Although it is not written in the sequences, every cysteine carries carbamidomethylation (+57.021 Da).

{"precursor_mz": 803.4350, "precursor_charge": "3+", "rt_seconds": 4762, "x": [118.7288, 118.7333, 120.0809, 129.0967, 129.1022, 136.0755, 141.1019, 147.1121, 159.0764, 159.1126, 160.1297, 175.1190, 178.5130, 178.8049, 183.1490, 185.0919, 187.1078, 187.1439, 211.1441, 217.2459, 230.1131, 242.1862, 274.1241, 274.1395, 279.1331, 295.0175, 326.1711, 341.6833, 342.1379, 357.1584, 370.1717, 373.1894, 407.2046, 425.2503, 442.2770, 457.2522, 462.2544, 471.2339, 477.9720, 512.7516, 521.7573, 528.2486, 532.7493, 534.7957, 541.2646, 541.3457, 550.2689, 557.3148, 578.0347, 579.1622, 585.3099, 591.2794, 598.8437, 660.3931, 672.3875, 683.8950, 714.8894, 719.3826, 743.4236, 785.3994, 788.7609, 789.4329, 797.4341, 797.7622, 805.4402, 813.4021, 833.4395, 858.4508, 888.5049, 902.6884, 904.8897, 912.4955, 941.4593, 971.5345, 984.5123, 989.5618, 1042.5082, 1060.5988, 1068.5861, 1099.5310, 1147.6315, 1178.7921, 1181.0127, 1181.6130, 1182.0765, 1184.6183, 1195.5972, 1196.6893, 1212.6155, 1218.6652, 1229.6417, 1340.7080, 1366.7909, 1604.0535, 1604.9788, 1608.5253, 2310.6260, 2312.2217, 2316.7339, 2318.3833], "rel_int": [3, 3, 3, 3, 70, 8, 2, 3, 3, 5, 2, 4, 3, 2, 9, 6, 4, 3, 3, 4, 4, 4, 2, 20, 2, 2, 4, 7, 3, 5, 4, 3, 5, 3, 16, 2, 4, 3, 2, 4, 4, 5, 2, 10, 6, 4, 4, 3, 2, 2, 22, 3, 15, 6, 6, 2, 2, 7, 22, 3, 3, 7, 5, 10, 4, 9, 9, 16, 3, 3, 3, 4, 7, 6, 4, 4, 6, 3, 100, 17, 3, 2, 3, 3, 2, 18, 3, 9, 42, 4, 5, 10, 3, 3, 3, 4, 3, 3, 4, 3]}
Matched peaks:
175.1190 → y1 +R
442.2770 → y4 +PIG
541.3457 → y5 +V
672.3875 → y6 +M
743.4236 → y7 +A
858.4508 → y8 +D
971.5345 → y9 +I
1068.5861 → y10 +P
534.7957 → y10++
1196.6893 → y11 +K
598.8437 → y11++
1366.7909 → y13 +GI
683.8950 → y13++
912.4955 → y17++
457.2522 → b4
585.3099 → b5 +Q
341.6833 → b6++ +P
813.4021 → b7 +M
407.2046 → b7++
941.4593 → b8 +Q
471.2339 → b8++
1042.5082 → b9 +T
521.7573 → b9++
1099.5310 → b10 +G
550.2689 → b10++
1212.6155 → b11 +I
1340.7080 → b12 +K
719.3826 → b13++ +P
833.4395 → b15++ +ID
425.2503 → y4-NH3
512.7516 → b9-H2O++
541.2646 → b10-H2O++
1195.5972 → b11-NH3
557.3148 → a5
1184.6183 → a11
797.4341 → precursor-H2O+++
797.7622 → precursor-NH3+++
159.0764 → int(TG)
159.1126 → int(SV-CO)
183.1490 → int(PI-CO)
187.1078 → int(SV)
211.1441 → int(PI)
230.1131 → int(QT)
242.1862 → int(IK)
326.1711 → int(PID)
357.1584 → int(QPM)
528.2486 → int(PIDAM)
Assignment: RSVNQPMQTGIKPIDAMVPIGR
Est. probability: 99%
Lower-ranked matches: none close
Modifications: none; Molecular formula: C103H178N32O30S2; Precursor mass error: +0.2 ppm; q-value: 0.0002; Measured neutral mass: 2407.283 Da; Order not fixed by the main ion series: R1-N4, P19-G21

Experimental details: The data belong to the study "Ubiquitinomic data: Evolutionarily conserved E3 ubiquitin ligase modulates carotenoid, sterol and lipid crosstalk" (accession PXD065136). Source species: Phaffia rhodozyma. Experimental condition: strain: CBS 6938; genotype: wild type; material: cells; time: 12 h culture; extract: K-ε-GG ubiquitin remnant peptide enrichment. Cleavage enzyme: trypsin. Fragmentation: HCD; instrument: Q Exactive HF-X.